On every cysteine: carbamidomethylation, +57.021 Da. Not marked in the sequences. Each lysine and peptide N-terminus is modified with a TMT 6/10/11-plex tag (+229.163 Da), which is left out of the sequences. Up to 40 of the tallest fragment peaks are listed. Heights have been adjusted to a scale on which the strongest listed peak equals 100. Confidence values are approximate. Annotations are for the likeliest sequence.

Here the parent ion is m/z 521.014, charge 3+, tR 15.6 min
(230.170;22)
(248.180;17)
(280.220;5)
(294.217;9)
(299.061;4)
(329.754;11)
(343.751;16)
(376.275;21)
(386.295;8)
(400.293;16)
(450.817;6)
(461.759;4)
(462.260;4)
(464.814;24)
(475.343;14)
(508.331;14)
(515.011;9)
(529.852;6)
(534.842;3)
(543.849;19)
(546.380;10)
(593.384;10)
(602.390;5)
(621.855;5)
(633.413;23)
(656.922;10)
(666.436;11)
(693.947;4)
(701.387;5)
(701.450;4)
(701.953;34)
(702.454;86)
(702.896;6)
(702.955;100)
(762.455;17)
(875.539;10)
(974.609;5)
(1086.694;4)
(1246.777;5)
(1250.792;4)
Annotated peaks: 376.275 is y1 +K; 475.343 is y2 +V; 546.380 is y3 +A; 633.413 is y4 +S; 762.455 is y5 +E; 875.539 is y6 +L; 974.609 is y7 +V; 294.217 is b1^2+ +K; 343.751 is b2^2+ +V; 400.293 is b3^2+ +L; 464.814 is b4^2+ +E; 508.331 is b5^2+ +S; 1086.694 is b6 +A; 543.849 is b6^2+; 593.384 is b7^2+ +V; 534.842 is b6-H2O^2+; 515.011 is parent-H2O^3+; 230.170 is whole tag
Best hit: KVLESAVK
Reliability: 99%
PTMs: only the fixed ones
Cleavages seen: 7 of 7
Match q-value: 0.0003
Protein: Protein kinase domain-containing protein (CTHT_0036940, G0S7N3)
Position in protein: 195-202
Precursor neutral mass: 1560.020 Da

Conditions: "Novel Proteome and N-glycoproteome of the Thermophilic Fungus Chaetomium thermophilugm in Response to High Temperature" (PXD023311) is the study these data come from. The sample under study is from Thermochaetoides thermophila. Proteolysis: trypsin. Setup: Q Exactive Plus, HCD.